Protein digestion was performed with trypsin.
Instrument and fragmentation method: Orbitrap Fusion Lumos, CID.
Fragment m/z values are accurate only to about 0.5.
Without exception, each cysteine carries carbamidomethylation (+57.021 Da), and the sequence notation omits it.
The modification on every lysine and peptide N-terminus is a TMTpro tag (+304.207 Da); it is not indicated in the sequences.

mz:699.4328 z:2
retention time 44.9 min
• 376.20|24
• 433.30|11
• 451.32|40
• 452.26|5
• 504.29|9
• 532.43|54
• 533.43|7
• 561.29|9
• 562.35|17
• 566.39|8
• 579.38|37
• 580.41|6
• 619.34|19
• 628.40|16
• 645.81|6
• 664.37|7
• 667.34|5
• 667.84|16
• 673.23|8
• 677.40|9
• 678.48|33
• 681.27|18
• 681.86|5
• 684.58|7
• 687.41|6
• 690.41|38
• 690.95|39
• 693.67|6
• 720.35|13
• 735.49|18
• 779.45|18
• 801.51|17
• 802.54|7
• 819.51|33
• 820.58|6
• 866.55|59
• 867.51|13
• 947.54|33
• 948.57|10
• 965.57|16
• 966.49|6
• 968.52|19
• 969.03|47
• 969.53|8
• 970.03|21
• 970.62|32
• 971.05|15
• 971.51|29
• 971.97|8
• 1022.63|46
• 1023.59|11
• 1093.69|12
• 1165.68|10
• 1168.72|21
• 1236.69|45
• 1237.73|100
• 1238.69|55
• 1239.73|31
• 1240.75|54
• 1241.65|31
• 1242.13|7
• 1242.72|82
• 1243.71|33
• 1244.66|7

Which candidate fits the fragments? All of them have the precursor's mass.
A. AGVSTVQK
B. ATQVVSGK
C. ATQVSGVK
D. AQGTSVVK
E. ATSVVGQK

Candidate A, AGVSTVQK. Count the b and y ions that match: 14 for A, 4 for B, 4 for C, 6 for D and 7 for E.

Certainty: 0.99
Explained peaks: 451.32 -> y_1 +K, 579.38 -> y_2 +Q, 678.48 -> y_3 +V, 779.45 -> y_4 +T, 866.55 -> y_5 +S, 965.57 -> y_6 +V, 1022.63 -> y_7 +G, 376.20 -> b_1 +A, 433.30 -> b_2 +G, 532.43 -> b_3 +V, 619.34 -> b_4 +S, 720.35 -> b_5 +T, 819.51 -> b_6 +V, 947.54 -> b_7 +Q, 561.29 -> y_2-H2O, 562.35 -> y_2-NH3, 801.51 -> b_6-H2O, 504.29 -> a_3, 690.41 -> p-H2O²⁺, 452.26 -> y_1 iso1, 533.43 -> b_3 iso1, 580.41 -> y_2 iso1, 802.54 -> b_6-H2O iso1, 820.58 -> b_6 iso1, 867.51 -> y_5 iso1, 966.49 -> y_6 iso1, 1023.59 -> y_7 iso1